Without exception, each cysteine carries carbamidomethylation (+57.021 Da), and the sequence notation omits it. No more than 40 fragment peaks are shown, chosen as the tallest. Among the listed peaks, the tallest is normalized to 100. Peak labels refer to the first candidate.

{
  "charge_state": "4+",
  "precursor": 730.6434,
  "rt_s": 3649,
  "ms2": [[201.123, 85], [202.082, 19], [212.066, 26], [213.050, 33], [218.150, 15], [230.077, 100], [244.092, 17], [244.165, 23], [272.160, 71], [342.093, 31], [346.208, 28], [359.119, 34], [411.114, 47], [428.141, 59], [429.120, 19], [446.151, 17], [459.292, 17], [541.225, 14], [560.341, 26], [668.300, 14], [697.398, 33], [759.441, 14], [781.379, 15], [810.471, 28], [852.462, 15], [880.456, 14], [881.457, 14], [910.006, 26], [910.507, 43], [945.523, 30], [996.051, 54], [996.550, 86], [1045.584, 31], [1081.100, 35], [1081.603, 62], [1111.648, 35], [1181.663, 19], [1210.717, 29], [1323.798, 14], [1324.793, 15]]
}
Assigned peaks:
* 201.123 = y2-17
* 202.082 = a2
* 212.066 = b2-18
* 213.050 = b2-17
* 218.150 = y2
* 230.077 = b2
* 244.092 = int NE
* 272.160 = y3-17
* 342.093 = b3-17
* 346.208 = y4
* 359.119 = b3
* 428.141 = b4-18
* 429.120 = b4-17
* 446.151 = b4
* 459.292 = y5
* 541.225 = b5-18
* 560.341 = y6
* 697.398 = y7
* 759.441 = y15(2+)
* 910.006 = y18(2+)
* 910.507 = y18(2+) isotope
* 945.523 = y19(2+)
* 996.051 = y20(2+)
* 996.550 = y20(2+) isotope
* 1045.584 = y21(2+)
* 1081.100 = y22(2+)
* 1081.603 = y22(2+) isotope
* 1111.648 = y11
* 1210.717 = y12
* 1323.798 = y13
* 1324.793 = y13 isotope
Assignment: DNESISIAVTAAETGHLVLSTLHTLGAAK
Conf.: 99%
Chemical formula: C126H211N35O44
Monoisotopic mass: 2918.5349 Da
Mass error: +3.3 ppm
Share of listed intensity explained: 86%
Bond coverage: 17 of 28
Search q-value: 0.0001
From protein: Twitching motility protein (Cthe_0257, A3DC17)
Position in protein: 207-235

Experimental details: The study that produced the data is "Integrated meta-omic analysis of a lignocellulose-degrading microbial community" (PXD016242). Sample details: organism: SEM1b microbial consortium (Ruminiclostridium thermocellum, Coprothermobacter proteolyticus, Methanothermobacter thermautotrophicus and others); material: cells from culture; medium: spruce cellulose medium; time: 13 h. The enzyme used for digestion was trypsin. Recorded with HCD fragmentation (instrument: Q Exactive).